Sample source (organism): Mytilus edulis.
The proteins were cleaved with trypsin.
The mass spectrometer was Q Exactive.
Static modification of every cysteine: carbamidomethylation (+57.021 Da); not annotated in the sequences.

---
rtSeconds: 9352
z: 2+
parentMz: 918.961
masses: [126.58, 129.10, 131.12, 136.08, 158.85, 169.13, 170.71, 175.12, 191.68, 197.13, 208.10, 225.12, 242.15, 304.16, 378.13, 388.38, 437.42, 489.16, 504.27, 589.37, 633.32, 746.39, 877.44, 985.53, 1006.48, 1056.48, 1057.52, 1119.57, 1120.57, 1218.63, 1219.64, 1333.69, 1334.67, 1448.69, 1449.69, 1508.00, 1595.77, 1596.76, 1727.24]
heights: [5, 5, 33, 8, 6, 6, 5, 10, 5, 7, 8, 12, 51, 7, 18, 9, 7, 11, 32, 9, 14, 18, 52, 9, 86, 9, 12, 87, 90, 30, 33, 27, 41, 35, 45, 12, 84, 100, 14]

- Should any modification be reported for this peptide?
  The answer is no.

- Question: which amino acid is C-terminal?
  Arginine, symbol R.

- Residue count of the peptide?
  Length: 15 residues.

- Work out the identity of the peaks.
  175.12 (y1 +R), 304.16 (y2 +E), 504.27 (y4 +SL), 633.32 (y5 +E), 877.44 (y7 +ML), 1006.48 (y8 +E), 1119.57 (y9 +L), 1218.63 (y10 +V), 1448.69 (y12 +DD), 1595.77 (y13 +F), 242.15 (b2 +LQ), 225.12 (b2-17), 378.13 (int FDD), 1120.57 (y9 isotope), 1219.64 (y10 isotope), 1449.69 (y12 isotope)

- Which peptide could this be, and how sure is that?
  LQFDDVLEMLESLER - fairly high